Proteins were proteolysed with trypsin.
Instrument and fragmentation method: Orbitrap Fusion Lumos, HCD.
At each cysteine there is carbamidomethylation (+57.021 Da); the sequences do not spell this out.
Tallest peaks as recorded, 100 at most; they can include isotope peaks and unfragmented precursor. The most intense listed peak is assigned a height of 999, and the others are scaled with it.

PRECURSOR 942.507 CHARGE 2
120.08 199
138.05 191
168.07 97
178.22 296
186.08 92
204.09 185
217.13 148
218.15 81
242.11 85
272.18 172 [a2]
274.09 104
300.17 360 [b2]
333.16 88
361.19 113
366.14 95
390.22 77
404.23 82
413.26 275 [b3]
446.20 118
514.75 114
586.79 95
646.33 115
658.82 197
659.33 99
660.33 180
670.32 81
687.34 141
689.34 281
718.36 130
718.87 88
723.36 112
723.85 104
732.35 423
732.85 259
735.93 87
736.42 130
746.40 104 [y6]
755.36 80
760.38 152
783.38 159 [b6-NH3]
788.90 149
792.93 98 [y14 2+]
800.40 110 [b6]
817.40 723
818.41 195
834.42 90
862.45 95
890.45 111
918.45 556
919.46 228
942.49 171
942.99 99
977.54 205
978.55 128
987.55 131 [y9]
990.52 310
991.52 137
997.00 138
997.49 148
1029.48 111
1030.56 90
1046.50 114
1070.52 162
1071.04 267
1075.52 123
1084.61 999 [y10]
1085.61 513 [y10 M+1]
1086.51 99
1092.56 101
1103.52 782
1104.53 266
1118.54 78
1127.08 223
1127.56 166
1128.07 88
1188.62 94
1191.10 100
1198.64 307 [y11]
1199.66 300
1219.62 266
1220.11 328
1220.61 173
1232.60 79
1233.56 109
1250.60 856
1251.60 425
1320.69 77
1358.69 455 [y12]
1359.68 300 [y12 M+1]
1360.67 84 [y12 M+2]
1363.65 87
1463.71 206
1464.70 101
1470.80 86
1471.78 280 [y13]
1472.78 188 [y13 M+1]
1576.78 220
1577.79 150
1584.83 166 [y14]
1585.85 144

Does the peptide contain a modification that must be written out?
No reportable modification.

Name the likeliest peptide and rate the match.
#1 WLLLCNPGLAETIVER (prob. 0.99)
Probably mixed in: SGPFGQLFRPDNFIFGQTGAGNNWAK [z=3] - y2 218.15, b3 242.11, y3 404.23, b5 446.20, b7 687.34, y6 689.34, y7 760.38, y8 817.40, b8 834.42, y9 918.45, b9 990.52, y10 1046.50, y11 1103.52, y12 1250.60, b13 1463.71